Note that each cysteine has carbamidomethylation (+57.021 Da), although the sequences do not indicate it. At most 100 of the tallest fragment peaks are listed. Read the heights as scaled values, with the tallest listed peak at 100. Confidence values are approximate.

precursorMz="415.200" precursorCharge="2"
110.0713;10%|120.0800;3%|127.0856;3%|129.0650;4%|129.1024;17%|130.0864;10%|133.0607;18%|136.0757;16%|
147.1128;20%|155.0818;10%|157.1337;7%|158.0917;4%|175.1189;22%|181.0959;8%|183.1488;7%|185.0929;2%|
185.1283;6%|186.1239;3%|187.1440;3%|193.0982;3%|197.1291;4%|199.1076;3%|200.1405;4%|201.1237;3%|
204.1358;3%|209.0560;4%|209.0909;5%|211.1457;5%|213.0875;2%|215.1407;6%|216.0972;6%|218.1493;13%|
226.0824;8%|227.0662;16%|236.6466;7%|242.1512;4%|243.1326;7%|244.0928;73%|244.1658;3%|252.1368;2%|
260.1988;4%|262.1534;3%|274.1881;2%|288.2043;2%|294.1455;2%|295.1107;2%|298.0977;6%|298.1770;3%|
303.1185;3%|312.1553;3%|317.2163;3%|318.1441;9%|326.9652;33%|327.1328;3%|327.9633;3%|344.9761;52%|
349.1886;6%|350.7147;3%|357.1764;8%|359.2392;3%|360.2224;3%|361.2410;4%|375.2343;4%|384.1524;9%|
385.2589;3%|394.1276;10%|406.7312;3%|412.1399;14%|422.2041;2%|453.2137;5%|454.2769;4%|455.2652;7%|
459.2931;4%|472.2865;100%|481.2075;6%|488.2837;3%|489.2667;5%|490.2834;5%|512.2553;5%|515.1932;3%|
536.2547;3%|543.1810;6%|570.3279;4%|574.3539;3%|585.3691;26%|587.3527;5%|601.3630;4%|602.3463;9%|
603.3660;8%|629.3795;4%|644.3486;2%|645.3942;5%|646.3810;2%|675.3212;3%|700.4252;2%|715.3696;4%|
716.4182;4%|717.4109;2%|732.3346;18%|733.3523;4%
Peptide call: PGYYMAK
Match confidence: very likely, 90%
Runners-up: n/a
PTMs: none
Share of listed intensity explained: 18%
Bonds covered: 6 of 6
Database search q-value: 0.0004
Protein's organism: Bos taurus
Precursor neutral mass: 828.385 Da
Specificity: one end was not made by the enzyme
Residues the ladder does not order: none
Fragment annotation: 147.1128 (y1), 218.1493 (y2), 349.1886 (y3), 512.2553 (y4), 675.3212 (y5), 732.3346 (y6), 155.0818 (b2), 318.1441 (b3), 481.2075 (b4), 129.1024 (y1-H2O), 130.0864 (y1-NH3), 200.1405 (y2-H2O), 201.1237 (y2-NH3), 127.0856 (a2), 453.2137 (a4), 136.0757 (Imm-Y)

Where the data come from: The sample analysed here came from Bos taurus. Sample conditions: strain: Holstein; material: rumen epithelium. The protein sample was treated with trypsin for digestion. MS/MS on Q Exactive HF, fragmentation by HCD.